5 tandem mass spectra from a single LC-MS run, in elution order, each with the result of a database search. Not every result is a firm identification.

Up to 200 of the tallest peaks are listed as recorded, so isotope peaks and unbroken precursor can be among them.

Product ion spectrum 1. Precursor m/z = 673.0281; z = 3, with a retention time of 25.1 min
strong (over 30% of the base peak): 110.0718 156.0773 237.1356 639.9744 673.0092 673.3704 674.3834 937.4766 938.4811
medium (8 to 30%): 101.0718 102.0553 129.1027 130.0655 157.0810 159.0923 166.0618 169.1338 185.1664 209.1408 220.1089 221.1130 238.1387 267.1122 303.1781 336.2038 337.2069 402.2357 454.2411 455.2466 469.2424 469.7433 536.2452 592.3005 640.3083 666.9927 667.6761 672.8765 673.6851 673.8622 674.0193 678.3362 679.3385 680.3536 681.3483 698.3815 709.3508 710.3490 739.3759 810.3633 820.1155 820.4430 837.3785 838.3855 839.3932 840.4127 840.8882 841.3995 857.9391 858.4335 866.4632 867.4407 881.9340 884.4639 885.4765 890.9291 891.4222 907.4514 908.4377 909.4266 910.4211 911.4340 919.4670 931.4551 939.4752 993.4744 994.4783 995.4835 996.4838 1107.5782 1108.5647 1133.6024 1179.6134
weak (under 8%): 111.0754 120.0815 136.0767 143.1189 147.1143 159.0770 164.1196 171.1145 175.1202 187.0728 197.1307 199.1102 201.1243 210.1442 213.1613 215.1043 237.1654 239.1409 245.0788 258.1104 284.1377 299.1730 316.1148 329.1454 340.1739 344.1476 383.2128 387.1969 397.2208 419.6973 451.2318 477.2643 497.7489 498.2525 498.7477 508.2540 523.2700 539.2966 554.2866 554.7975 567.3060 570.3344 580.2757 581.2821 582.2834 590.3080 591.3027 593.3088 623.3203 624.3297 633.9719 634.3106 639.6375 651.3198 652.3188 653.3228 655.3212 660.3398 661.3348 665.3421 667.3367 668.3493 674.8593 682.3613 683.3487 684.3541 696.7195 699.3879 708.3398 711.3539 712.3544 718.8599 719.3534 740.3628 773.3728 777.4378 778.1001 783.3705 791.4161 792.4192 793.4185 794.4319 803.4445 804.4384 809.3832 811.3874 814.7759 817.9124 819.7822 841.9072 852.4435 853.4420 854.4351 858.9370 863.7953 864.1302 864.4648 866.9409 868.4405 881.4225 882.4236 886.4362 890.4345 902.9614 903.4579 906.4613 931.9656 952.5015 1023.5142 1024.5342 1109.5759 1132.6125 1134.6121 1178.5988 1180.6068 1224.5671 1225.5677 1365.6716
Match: LGTQGLQWPVPTAEHPGTK 0.99
Elemental formula: C91H141N25O27; Mass error: +9.7 ppm; From protein: Formate dehydrogenase (DEACI_0613, A0A8S0WMR2); Residues: 375-393; Species: Acididesulfobacillus acetoxydans; Measured neutral mass: 2016.062 Da; Stretches of unproven order: T3-L6, P9-V10, A13-E14, P16-T18
Fragment matches:
937.4766	y9
110.0718	H immonium
938.4811	y9 isotope
469.2424	y9^2
159.0923	W immonium
840.4127	y8
884.4639	b8
698.3815	b7
1133.6024	y11
536.2452	internal PTAEH
866.4632	b8-H2O
867.4407	b8-NH3
469.7433	y9^2 isotope
129.1027	y1-H2O
402.2357	y4
102.0553	E immonium
101.0718	Q immonium
919.4670	y9-H2O
739.3759	y7
1134.6121	y11 isotope
171.1145	b2
111.0754	H immonium isotope
651.3198	y6-NH3
147.1143	y1
539.2966	y5
299.1730	internal QGL
868.4405	b8-NH3 isotope
570.3344	b6
143.1189	a2
952.5015	y18^2
699.3879	b7 isotope
660.3398	y12^2
567.3060	y11^2
Another precursor seems to contribute: VHVDEAGEALSDISHGIQH (3+, m/z 672.00): y1 156.0773, b2 237.1356, y2 284.1377, b3 336.2038, y3 397.2208, b4 451.2318, y4 454.2411, b5 580.2757, y5 591.3027, y6 678.3362, y7 791.4161, b8 837.3785, y9 993.4744

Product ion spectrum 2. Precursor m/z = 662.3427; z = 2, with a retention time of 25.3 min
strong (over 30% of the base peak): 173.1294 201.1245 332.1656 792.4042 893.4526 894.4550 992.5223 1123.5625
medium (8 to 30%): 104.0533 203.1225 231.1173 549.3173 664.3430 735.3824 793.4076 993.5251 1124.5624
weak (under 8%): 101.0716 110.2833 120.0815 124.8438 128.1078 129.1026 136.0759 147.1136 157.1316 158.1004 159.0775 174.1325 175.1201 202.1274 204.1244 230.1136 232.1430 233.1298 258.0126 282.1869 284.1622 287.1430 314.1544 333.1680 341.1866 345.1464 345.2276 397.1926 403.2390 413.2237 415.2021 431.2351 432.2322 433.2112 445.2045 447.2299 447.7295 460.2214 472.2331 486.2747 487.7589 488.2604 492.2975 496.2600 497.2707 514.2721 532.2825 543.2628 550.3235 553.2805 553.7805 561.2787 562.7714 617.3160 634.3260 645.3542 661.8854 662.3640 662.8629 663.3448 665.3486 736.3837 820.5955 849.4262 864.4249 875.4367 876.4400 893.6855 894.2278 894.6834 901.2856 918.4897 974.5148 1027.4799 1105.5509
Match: SIMQAAASNFKR 0.60
Measured neutral mass: 1322.671 Da
Fragment matches:
201.1245	b2
173.1294	a2
332.1656	b3
104.0533	M immonium
202.1274	b2 isotope
553.2805	y10-H2O^2
175.1201	y1
174.1325	a2 isotope
333.1680	b3 isotope
101.0716	Q immonium
314.1544	b3-H2O
553.7805	y10-H2O^2 isotope
974.5148	y9-H2O
159.0775	internal AS
432.2322	a4
460.2214	b4
120.0815	F immonium
230.1136	internal AAS

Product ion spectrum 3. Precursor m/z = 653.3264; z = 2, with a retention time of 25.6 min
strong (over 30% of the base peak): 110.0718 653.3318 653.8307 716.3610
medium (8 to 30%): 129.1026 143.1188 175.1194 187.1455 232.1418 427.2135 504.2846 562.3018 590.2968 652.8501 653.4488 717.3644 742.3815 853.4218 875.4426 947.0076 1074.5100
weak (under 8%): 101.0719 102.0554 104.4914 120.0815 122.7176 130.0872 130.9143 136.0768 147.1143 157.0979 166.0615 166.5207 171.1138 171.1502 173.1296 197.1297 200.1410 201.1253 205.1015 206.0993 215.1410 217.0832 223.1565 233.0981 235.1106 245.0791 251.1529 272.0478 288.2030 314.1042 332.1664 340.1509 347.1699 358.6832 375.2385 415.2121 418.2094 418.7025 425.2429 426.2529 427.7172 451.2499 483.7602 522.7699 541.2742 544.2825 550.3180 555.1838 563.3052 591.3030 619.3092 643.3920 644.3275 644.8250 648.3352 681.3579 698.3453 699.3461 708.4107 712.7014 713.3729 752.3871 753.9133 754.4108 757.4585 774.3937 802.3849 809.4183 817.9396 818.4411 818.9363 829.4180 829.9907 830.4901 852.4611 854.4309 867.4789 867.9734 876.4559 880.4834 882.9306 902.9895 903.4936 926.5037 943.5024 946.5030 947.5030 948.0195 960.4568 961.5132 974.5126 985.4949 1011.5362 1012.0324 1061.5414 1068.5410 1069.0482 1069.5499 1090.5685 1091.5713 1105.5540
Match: [Gln->pyro-Glu]-QLDLHPDELSR 0.99
Elemental formula: C56H88N16O20; Mass error: +1.7 ppm; From protein: Methionine biosynthesis MetW (DEACI_0197, A0A8S0WVG6); Residues: 463-473; Species: Acididesulfobacillus acetoxydans; Measured neutral mass: 1304.638 Da; Stretches of unproven order: Q1-L2, L9-S10
Fragment matches:
716.3610	y6
653.3318	precursor^2
653.8307	precursor^2 isotope
110.0718	H immonium
717.3644	y6 isotope
590.2968	b5
562.3018	a5
427.2135	y7^2
853.4218	y7
504.2846	y4
175.1194	y1
173.1296	internal LS-CO
201.1253	internal LS
591.3030	b5 isotope
418.2094	y7-H2O^2
619.3092	y5
427.7172	y7^2 isotope
563.3052	a5 isotope
245.0791	internal DE
644.3275	precursor-H2O^2
854.4309	y7 isotope
102.0554	E immonium
251.1529	internal LH
223.1565	internal LH-CO
340.1509	b3
101.0719	Q immonium
483.7602	y8^2
375.2385	y3
197.1297	a2
217.0832	internal DE-CO
802.3849	b7
358.6832	y6^2
699.3461	y6-NH3
644.8250	precursor-H2O^2 isotope
698.3453	y6-H2O
541.2742	y9^2
418.7025	y7-NH3^2

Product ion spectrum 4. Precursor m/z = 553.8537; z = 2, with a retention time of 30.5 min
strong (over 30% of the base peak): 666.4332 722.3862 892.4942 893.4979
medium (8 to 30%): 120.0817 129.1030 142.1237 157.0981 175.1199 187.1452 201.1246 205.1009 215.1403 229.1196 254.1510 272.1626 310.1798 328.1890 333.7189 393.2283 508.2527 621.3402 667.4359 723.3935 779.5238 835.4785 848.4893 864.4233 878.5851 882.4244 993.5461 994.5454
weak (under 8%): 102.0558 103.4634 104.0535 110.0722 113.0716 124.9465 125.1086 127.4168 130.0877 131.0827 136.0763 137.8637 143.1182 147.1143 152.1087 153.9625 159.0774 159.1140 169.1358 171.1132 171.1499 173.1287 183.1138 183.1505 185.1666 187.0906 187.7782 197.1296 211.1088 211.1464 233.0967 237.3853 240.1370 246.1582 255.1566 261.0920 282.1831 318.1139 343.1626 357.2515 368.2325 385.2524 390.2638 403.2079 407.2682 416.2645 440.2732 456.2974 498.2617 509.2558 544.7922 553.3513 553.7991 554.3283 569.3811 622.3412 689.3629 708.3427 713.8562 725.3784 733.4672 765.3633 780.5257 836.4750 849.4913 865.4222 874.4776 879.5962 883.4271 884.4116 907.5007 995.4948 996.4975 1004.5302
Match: EVVLPLAPLR 0.99
Elemental formula: C52H91N13O13; Mass error: +6.2 ppm; From protein: ATP-dependent helicase/nuclease subunit A (addA, A0A8S0XXK1); Residues: 1478-1487; Species: Acididesulfobacillus acetoxydans; Measured neutral mass: 1105.693 Da; Stretches of unproven order: E1-V2, P8-L9
Fragment matches:
666.4332	y6
229.1196	b2
667.4359	y6 isotope
328.1890	b3
201.1246	a2
779.5238	y7
878.5851	y8
333.7189	y6^2
175.1199	y1
310.1798	b3-H2O
456.2974	y4
780.5257	y7 isotope
569.3811	y5
879.5962	y8 isotope
390.2638	y7^2
282.1831	internal PLA
102.0558	a1
368.2325	y3-NH3
211.1088	b2-H2O
385.2524	y3

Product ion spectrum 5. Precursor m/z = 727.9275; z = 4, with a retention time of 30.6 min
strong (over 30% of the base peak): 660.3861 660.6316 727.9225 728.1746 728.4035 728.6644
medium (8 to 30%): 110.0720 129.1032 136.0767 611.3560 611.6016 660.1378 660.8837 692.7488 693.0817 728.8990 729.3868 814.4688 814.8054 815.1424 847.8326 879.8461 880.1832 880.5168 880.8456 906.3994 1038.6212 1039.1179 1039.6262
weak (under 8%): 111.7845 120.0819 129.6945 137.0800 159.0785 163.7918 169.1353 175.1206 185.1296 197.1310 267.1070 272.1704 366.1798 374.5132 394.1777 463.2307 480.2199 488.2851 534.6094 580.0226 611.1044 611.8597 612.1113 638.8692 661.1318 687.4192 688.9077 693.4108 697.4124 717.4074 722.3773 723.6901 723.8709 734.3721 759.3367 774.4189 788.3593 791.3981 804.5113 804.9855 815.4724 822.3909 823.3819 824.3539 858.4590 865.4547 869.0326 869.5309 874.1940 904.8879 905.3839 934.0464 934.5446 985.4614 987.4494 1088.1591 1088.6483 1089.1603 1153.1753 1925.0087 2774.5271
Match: TGIPVHEVPLEEALKREPLLAKEALR 0.90
Elemental formula: C131H222N36O38; Mass error: +9.0 ppm; From protein: glycerol-3-phosphate dehydrogenase (DEACI_1301, A0A8S0W2E3); Residues: 111-136; Species: Acididesulfobacillus acetoxydans; Measured neutral mass: 2907.681 Da; Stretches of unproven order: T1-G2, P4-V5, H6-E7, L10-E11, A13-L20, A21-K22, E23-L25
Fragment matches:
660.3861	y17^3
727.9225	precursor^4
728.1746	precursor^4 isotope
660.1378	y23^4
814.8054	y21^3 isotope
880.1832	y23^3 isotope
880.5168	y23^3 2nd isotope
879.8461	y23^3
1038.6212	y18^2
1039.1179	y18^2 isotope
880.8456	y23^3 3rd isotope
814.4688	y21^3
693.0817	y18^3 isotope
815.1424	y21^3 2nd isotope
692.7488	y18^3
1039.6262	y18^2 2nd isotope
110.0720	H immonium
175.1206	y1
815.4724	y21^3 3rd isotope
804.5113	y14^2
1088.1591	y19^2
687.4192	y6
869.0326	y15^2
693.4108	y18^3 2nd isotope
488.2851	y4
734.3721	b7
869.5309	y15^2 isotope
159.0785	b2
463.2307	internal PVHE
366.1798	internal VHE

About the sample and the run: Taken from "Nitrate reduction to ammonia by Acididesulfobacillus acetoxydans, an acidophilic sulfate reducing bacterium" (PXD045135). The sample analysed here came from Acididesulfobacillus acetoxydans. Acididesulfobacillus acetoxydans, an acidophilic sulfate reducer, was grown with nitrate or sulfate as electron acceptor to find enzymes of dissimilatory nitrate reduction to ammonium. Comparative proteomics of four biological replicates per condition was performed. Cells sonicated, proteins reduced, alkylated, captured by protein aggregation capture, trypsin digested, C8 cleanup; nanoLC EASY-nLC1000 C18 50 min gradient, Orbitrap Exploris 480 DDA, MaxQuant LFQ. Conditions of this sample: strain: DSM 29876; material: cells; medium: anoxic basal medium with glycerol and yeast extract; time: mid-exponential phase; treatment: nitrate as electron acceptor (20 mM nitrate). The digesting enzyme was trypsin. Fragmentation by HCD; spectra measured on Orbitrap Exploris 480.